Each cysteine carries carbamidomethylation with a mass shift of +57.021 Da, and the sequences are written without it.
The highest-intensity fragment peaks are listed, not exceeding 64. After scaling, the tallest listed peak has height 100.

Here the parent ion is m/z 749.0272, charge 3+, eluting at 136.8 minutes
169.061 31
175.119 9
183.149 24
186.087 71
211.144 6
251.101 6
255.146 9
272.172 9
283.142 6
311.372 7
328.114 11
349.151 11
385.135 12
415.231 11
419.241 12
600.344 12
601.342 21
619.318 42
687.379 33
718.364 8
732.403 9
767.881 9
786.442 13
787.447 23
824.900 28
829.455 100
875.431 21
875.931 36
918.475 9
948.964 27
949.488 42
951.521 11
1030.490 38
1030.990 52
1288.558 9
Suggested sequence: unknown
Precursor neutral mass: 2244.060 Da

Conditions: The analysed material came from Pseudomonas aeruginosa PAO1. Sample details: material: cells; medium: M9 minimal medium; time: 16 h (mid-log phase). Digestion of the proteins employed trypsin. For these measurements the instrument was Q Exactive.